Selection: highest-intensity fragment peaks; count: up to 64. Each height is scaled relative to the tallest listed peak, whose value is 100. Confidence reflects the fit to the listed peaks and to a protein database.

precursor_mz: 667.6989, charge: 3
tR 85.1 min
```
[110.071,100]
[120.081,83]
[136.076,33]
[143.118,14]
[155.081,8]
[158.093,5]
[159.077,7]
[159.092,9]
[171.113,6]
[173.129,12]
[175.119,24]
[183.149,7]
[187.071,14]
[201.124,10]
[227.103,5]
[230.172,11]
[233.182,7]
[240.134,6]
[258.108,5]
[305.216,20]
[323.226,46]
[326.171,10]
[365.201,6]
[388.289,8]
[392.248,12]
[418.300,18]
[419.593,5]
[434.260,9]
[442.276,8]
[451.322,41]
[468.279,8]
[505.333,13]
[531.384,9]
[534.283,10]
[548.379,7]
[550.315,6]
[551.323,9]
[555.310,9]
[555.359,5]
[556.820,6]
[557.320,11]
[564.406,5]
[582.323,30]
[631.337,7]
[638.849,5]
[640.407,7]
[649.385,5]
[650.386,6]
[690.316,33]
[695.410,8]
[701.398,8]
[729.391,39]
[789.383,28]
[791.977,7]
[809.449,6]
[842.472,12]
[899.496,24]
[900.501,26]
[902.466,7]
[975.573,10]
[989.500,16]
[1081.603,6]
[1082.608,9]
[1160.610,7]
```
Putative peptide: (tmtpro)-YNFLGISIVGQSNER [firm, 99%]
Modified residues: a TMTpro tag on the N-terminus
Elemental formula: C83[13C]7H142N22[15N]2O27
Share of listed intensity explained: 42%
Bond coverage: 10 of 14
Residues whose order the peaks leave open: G10-E14
Identified fragments: imm(F) (120.081), b3 (729.391), y6 (690.316), imm(Y) (136.076), b2 (582.323), y7 (789.383), b5 iso1 (900.501), y1 (175.119), b5 (899.496), whole tag (305.216), y9 (989.500), b4 (842.472), a3 (701.398), b1 (468.279), y8 (902.466), b7-H2O (1081.603), y1-NH3 (158.093)

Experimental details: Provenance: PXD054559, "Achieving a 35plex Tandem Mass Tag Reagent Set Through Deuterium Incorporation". Sample organism: Homo sapiens. Recorded for this sample: material: cells. Protease: trypsin. Fragmentation by HCD.